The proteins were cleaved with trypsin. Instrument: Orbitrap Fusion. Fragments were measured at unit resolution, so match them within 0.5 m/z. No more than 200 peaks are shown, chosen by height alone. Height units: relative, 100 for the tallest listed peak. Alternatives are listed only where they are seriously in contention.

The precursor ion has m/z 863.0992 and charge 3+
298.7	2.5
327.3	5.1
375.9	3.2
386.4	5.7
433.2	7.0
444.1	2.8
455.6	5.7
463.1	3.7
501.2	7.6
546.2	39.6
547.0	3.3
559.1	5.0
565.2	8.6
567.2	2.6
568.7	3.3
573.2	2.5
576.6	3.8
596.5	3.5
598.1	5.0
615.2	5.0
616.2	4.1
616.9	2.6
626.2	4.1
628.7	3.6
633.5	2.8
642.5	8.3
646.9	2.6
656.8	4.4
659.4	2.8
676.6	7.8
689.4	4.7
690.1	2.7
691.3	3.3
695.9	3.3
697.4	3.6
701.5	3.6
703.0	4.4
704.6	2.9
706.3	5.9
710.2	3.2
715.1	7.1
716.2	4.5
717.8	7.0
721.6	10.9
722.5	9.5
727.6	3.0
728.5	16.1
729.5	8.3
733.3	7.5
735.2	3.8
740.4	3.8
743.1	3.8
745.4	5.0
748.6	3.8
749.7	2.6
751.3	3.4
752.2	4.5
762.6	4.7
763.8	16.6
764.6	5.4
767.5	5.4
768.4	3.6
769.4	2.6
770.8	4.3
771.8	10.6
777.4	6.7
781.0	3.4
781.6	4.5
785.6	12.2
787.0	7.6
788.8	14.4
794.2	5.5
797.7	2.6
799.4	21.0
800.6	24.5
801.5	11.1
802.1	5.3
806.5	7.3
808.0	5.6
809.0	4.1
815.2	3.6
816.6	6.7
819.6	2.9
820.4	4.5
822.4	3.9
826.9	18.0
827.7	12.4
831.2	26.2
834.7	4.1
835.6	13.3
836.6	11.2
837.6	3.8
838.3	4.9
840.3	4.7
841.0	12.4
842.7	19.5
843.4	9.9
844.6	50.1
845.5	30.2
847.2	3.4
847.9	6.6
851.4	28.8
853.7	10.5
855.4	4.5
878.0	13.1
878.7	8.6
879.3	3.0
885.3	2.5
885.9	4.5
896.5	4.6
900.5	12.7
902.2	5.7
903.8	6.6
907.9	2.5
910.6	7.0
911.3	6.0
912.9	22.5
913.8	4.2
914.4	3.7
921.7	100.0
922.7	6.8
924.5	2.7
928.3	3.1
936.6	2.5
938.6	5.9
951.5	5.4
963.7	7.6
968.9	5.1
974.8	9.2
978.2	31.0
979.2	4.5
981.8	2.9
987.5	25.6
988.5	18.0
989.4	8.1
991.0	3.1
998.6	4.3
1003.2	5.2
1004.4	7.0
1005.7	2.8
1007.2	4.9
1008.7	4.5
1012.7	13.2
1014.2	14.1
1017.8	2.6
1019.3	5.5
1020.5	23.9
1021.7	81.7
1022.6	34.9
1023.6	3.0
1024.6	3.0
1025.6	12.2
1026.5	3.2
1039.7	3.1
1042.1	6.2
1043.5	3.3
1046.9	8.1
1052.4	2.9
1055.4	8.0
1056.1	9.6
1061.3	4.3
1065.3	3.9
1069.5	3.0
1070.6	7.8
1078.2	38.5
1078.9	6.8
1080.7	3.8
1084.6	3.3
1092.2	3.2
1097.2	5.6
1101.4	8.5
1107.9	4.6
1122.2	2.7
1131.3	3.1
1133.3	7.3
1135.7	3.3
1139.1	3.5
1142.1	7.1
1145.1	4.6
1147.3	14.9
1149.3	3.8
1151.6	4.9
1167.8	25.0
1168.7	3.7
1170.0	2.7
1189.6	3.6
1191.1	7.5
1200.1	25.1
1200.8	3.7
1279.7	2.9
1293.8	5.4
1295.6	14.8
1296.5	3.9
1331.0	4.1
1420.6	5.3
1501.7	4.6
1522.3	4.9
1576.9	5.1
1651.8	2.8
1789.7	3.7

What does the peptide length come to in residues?
Residues: 23.

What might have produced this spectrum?
* (+42.01)-M(+15.99)DQISISANQFHAVSTPTVDIVR (99%)

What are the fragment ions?
433.2  b3
546.2  b4
547.0  b4 iso1
721.6  y13++
785.6  y14++
799.4  y7
835.6  b15-H2O++
842.7  y15++
844.6  b15++
878.0  y16++
900.5  y8
921.7  y17++
978.2  y18++
987.5  y9
988.5  y9 iso1
1012.7  y19-H2O++
1021.7  y19++
1078.2  y20++
1101.4  b20++
1200.1  y22++
1501.7  b13

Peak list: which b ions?
b3, b4, b13, b15 and b20.

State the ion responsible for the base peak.
m/z 921.7 is assigned as y17++, that is, the last 17 residues (SANQFHAVSTPTVDIVR), charge 2+.